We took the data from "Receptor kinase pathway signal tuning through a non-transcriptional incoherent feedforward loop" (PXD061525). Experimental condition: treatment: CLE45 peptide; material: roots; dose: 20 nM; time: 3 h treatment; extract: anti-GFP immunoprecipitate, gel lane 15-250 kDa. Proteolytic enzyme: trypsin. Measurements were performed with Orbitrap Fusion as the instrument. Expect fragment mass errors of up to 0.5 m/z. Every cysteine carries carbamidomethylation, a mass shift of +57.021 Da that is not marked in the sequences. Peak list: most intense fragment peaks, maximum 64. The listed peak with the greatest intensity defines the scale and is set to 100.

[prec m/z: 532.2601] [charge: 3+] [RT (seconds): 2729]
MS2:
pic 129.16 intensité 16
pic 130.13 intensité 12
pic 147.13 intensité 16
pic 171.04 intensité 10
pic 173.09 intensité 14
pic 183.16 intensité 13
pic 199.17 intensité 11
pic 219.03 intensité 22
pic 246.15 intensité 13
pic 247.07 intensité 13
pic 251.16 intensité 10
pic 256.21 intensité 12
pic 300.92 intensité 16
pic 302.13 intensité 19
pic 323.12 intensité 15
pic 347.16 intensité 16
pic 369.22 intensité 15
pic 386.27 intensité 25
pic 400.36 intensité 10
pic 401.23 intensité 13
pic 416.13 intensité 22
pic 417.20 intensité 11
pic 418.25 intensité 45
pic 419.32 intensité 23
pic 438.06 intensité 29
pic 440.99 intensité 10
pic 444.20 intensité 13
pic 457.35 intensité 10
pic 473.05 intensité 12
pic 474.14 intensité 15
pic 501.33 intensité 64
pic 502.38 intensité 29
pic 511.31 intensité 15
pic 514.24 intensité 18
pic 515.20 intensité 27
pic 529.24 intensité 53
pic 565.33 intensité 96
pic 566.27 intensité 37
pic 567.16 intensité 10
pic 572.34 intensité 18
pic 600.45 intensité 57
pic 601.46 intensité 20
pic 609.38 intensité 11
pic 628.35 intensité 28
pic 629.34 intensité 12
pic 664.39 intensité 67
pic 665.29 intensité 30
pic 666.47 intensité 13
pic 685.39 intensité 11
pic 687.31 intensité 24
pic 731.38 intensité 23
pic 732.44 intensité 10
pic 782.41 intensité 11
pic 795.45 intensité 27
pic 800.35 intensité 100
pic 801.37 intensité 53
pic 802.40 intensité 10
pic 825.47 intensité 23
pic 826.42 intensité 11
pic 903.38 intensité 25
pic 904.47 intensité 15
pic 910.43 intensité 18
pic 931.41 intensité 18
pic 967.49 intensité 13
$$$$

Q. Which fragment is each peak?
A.
ion	m/z
y1	147.13
y2	246.15
y3	347.16
y4	418.25
y5	565.33
y6	664.39
y7	795.45
y8	910.43
y9	967.49
b4	369.22
b5	529.24
b6	628.35
b7	685.39
b8	800.35
b9	931.41
y1-H2O	129.16
b8-H2O	782.41
b9-H2O²⁺	457.35
a2	183.16
y5 M+1	566.27
b6 M+1	629.34
y6 M+1	665.29
b8 M+1	801.37

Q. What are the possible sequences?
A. LPSACVGDMVM[+15.9949]ATVK (confidence 99%)

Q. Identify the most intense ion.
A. mz=800.35; ion=b8; description=the first 8 residues (LPSACVGD), charge 1+